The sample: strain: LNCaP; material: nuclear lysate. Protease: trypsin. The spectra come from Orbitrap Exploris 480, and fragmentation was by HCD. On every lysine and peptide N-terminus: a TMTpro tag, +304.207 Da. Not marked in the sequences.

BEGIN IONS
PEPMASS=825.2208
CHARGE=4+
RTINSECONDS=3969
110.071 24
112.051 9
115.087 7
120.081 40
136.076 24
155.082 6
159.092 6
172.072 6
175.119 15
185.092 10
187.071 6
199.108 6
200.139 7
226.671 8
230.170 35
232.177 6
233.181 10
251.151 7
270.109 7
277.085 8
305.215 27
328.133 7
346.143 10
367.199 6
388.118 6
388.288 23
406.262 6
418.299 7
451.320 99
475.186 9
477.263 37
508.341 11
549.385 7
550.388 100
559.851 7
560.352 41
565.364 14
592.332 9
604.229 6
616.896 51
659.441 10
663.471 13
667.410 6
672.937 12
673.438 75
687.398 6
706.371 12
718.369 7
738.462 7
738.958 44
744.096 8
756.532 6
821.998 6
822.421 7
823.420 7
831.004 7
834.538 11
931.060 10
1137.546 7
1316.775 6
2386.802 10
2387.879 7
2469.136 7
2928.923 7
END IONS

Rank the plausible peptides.
GDPIKILMPSLSPTM(ox)EEGNIVK
Match confidence: 99%

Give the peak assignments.
  451.320 y1 +K
  550.388 y2 +V
  663.471 y3 +I
  834.538 y5 +GN
  477.263 b2 +GD
  687.398 b4 +PI
  560.352 b5²⁺ +K
  616.896 b6²⁺ +I
  673.438 b7²⁺ +L
  738.958 b8²⁺ +M
  831.004 b10²⁺ +PS
  931.060 b12²⁺ +LS
  821.998 b10-H2O²⁺
  172.072 int GN
  185.092 int PS
  187.071 int EG
  199.108 int PT
  277.085 int M(ox)E
  328.133 int PTM(ox)-H2O
  346.143 int PTM(ox)
  475.186 int PTM(ox)E
  604.229 int PTM(ox)EE
  756.532 int PIKI
  305.215 whole tag

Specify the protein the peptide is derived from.
Pyruvate dehydrogenase protein X component, mitochondrial (PDHX, O00330), residues 54 to 75.

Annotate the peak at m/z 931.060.
The signal at m/z 931.060 corresponds to b12²⁺, namely the first 12 residues (GDPIKILMPSLS), charge 2+.

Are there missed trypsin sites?
1, on the C-terminal side of K5.